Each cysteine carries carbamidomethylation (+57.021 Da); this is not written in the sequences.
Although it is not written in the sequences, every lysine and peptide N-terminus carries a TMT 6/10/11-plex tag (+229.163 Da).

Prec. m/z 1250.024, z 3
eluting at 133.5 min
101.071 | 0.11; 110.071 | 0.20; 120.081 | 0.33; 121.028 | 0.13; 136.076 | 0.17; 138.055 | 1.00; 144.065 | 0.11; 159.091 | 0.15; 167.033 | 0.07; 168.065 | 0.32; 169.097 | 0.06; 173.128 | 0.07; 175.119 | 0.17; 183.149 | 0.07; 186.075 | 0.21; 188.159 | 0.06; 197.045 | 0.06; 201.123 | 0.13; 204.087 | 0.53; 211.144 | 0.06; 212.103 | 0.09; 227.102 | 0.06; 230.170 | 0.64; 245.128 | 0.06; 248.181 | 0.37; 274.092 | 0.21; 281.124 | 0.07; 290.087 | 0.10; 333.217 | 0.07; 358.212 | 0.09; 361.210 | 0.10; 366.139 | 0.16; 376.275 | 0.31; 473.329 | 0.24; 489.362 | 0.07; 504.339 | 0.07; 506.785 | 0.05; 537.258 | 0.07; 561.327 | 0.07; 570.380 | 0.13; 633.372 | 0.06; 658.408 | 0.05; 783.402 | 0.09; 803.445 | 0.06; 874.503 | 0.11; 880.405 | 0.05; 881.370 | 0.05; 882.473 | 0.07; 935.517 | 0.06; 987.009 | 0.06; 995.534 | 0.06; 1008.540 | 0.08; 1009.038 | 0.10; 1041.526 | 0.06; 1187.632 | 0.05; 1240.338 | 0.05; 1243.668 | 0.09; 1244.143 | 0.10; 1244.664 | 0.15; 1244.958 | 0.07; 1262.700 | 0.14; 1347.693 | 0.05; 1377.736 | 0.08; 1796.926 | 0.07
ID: MSLSSFIVNRPFLFFILEDSTSLPLFVGSVR, probability 90%
Intensity explained: 24%
Neutral mass: 3747.050 Da
Peak annotations:
y1	175.12
y8	874.50
y12	1262.70
y13	1377.74
b1	361.21
b3	561.33
b6	882.47
b7	995.53
b15(2+)	1008.54
b19(2+)	1243.67
a1	333.22
Imm-F	120.08
tag ion	230.17
b15(2+) iso1	1009.04

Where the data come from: The sample was prepared from Bos taurus. Proteins were proteolysed with trypsin. Instrument for these spectra: Q Exactive.